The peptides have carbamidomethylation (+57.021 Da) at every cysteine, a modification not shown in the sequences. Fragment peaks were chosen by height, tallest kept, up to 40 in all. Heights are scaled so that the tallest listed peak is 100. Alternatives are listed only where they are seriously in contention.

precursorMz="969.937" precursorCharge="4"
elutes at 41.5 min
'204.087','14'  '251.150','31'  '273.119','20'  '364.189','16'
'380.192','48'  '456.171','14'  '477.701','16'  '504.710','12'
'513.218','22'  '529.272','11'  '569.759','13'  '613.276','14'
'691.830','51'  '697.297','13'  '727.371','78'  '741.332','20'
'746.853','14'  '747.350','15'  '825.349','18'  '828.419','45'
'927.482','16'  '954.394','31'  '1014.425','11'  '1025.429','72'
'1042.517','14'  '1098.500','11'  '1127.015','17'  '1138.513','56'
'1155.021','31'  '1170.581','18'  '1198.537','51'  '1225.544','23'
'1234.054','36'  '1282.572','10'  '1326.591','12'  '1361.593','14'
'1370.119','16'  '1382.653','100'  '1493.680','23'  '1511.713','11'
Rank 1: LHEW(ox)DQEALSGQASGGNDNNQVQPDQDVTPTSGTHK
Estimated probability: 75%
Precursor neutral mass: 3875.719 Da
Peaks accounted for:
'204.087','14'(unknown)  '251.150','31'(b2)  '273.119','20'(SGQ internal)  '364.189','16'(y7 2+)
'380.192','48'(b3)  '456.171','14'(PDQD internal)  '477.701','16'(b7 2+)  '504.710','12'(b8-NH3 2+)
'513.218','22'(b8 2+)  '529.272','11'(y5)  '569.759','13'(b9 2+)  '613.276','14'(b10 2+)
'691.830','51'(y13 2+)  '697.297','13'(b5)  '727.371','78'(y7)  '741.332','20'(b13 2+)
'746.853','14'(y14-H2O 2+)  '747.350','15'(y14-NH3 2+)  '825.349','18'(b6)  '828.419','45'(y8)
'927.482','16'(y9)  '954.394','31'(b7)  '1014.425','11'(unknown)  '1025.429','72'(b8)
'1042.517','14'(y10)  '1098.500','11'(unknown)  '1127.015','17'(unknown)  '1138.513','56'(b9)
'1155.021','31'(y22 2+)  '1170.581','18'(y11)  '1198.537','51'(y23 2+)  '1225.544','23'(b10)
'1234.054','36'(y24 2+)  '1282.572','10'(b11)  '1326.591','12'(y26 2+)  '1361.593','14'(y27-NH3 2+)
'1370.119','16'(y27 2+)  '1382.653','100'(y13)  '1493.680','23'(y14-NH3)  '1511.713','11'(unknown)

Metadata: Recorded for this sample: organism: Lactiplantibacillus plantarum; strain: PCM 2675; material: extracellular vesicles; medium: MRS agar. The proteins underwent trypsin digestion. Measurements were performed with Q Exactive HF as the instrument.